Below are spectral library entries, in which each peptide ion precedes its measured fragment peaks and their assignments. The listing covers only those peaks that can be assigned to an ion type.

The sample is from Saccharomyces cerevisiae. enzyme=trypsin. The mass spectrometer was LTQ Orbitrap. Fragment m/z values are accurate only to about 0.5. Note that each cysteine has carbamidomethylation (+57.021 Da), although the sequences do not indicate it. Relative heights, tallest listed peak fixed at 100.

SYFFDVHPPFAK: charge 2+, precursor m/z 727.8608
529.31 16 [y9^2+]
541.47 15 [y5-H2O]
542.58 5 [y5-H2O 13C]
559.47 100 [y5]
560.42 17 [y5 13C]
603.05 47 [y10^2+]
642.40 7 [b5-H2O]
660.45 8 [b5]
684.62 19 [y11^2+]
696.47 45 [y6]
697.46 22 [y6 13C]
718.73 84 [precursor-H2O^2+]
795.45 35 [y7]
796.36 18 [y7 13C]
878.46 12 [b7-H2O]
896.50 66 [b7]
897.44 28 [b7 13C]
910.62 20 [y8]
1057.53 14 [y9]
1058.46 4 [y9 13C]
Confidence in the match: high

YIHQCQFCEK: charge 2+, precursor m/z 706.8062
396.28 5 [b3-H2O]
414.26 9 [b3]
568.78 100 [y8^2+]
625.45 9 [y9^2+]
871.46 18 [y6]
977.67 8 [b7]
982.38 11 [y7-NH3]
999.49 15 [y7]
1136.57 5 [y8]
1137.63 7 [b8]
1266.70 5 [b9]
Confidence in the match: high